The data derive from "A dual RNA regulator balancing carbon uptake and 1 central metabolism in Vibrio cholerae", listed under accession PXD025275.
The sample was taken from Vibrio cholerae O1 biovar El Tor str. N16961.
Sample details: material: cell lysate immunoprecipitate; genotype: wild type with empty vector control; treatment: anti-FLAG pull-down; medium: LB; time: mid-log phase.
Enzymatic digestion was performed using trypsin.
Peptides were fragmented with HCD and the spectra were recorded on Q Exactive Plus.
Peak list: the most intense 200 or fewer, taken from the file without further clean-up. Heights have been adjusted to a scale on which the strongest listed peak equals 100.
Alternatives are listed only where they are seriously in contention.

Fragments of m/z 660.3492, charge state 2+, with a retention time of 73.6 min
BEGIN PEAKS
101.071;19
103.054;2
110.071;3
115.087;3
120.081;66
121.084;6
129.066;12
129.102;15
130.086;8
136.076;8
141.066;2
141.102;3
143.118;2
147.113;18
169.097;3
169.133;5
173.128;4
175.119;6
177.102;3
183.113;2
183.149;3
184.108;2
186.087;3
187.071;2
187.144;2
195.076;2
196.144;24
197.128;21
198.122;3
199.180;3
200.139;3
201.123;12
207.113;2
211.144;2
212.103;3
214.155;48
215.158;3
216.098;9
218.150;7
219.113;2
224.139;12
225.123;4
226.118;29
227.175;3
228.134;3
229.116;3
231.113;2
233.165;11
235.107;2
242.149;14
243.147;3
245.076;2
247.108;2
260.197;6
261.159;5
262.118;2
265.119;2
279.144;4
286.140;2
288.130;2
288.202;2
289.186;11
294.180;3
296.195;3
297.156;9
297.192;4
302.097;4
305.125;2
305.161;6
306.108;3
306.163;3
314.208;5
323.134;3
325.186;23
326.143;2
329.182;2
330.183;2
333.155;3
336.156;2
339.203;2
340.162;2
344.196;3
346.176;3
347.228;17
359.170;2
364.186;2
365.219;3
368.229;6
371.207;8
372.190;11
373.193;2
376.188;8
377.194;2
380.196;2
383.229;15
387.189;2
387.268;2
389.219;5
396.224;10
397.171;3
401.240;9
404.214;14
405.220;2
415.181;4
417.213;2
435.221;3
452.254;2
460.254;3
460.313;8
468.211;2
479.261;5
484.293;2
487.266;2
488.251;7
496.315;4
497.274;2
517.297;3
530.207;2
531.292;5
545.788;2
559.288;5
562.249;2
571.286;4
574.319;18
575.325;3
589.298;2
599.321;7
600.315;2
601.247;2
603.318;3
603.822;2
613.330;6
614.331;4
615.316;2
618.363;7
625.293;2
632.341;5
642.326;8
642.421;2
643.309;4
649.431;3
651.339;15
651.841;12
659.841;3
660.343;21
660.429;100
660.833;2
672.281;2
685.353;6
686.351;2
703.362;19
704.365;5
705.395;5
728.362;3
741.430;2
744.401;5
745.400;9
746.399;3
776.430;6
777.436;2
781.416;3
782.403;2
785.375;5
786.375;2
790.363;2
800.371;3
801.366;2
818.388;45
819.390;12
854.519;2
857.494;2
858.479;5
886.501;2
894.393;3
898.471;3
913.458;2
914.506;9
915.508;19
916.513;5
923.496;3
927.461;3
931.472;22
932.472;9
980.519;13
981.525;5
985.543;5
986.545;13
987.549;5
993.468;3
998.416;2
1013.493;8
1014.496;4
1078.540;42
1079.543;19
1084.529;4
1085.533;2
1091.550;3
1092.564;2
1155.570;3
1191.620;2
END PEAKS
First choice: QIFLDEGIDAAK (prob. 0.99)
Elemental formula: C59H94N14O20; Calculated monoisotopic mass: 1318.6769 Da; Matched intensity: 47%; Bonds covered: 11 of 11; Protein match: Thiol:disulfide interchange protein DsbA (dsbA, P32557); Species: Vibrio cholerae; Stretches of unproven order: none
Fragment annotation: 147.113 y1, 218.150 y2, 289.186 y3, 404.214 y4, 517.297 y5, 574.319 y6, 703.362 y7, 818.388 y8, 931.472 y9, 1078.540 y10, 1191.620 y11, 242.149 b2, 389.219 b3, 129.102 y1-H2O, 130.086 y1-NH3, 200.139 y2-H2O, 201.123 y2-NH3, 387.189 y4-NH3, 685.353 y7-H2O, 800.371 y8-H2O, 913.458 y9-H2O, 224.139 b2-H2O, 225.123 b2-NH3, 371.207 b3-H2O, 372.190 b3-NH3, 484.293 b4-H2O, 599.321 b5-H2O, 728.362 b6-H2O, 785.375 b7-H2O, 898.471 b8-H2O, 1013.493 b9-H2O, 1084.529 b10-H2O, 1155.570 b11-H2O, 101.071 a1, 214.155 a2, 651.339 precursor-H2O++, 660.343 precursor++, 187.071 EG internal, 229.116 LD internal, 233.165 IF-CO internal, 245.076 DE internal, 261.159 IF internal, 286.140 GID internal, 302.097 DEG internal, 376.188 FLD internal, 415.181 LDEG internal, 120.081 imm. F, 121.084 imm. F isotope, 215.158 a2 isotope, 373.193 b3-NH3 isotope, 377.194 FLD internal isotope, 405.220 y4 isotope, 575.325 y6 isotope, 651.841 precursor-H2O++ isotope, 686.351 y7-H2O isotope, 704.365 y7 isotope, 786.375 b7-H2O isotope, 819.390 y8 isotope, 932.472 y9 isotope, 1014.496 b9-H2O isotope, 1079.543 y10 isotope, 1085.533 b10-H2O isotope